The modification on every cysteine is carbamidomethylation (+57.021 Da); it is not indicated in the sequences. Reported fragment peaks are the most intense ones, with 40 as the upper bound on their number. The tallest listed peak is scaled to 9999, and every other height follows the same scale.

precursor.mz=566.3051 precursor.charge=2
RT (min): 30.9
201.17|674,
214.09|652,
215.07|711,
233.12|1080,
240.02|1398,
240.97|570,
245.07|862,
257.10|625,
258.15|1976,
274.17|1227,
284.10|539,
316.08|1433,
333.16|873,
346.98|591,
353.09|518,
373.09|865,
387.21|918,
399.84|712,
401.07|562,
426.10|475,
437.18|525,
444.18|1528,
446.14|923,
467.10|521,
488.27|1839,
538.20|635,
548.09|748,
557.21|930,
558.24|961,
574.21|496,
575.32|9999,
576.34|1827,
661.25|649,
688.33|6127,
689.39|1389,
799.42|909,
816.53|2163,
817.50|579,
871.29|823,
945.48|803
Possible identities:
1. ADEQISTIVR - 99%
Formula: C47H82N14O18
Intensity explained: 65%
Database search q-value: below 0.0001
Protein's organism: Bacillus subtilis
Measured neutral mass: 1130.596 Da
Labelled peaks: 274.17 (y2), 387.21 (y3), 488.27 (y4), 575.32 (y5), 688.33 (y6), 816.53 (y7), 945.48 (y8), 316.08 (b3), 444.18 (b4), 557.21 (b5), 257.10 (y2-NH3), 799.42 (y7-NH3), 399.84 (y7-H2O^2), 426.10 (b4-H2O), 576.34 (y5 iso1), 689.39 (y6 iso1), 817.50 (y7 iso1)

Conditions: Sample organism: Bacillus subtilis subsp. subtilis NCIB 3610 = ATCC 6051 = DSM 10. The protease used was trypsin. Peptide fragmentation: HCD. MS2 resolution: low (0.5 m/z tolerance).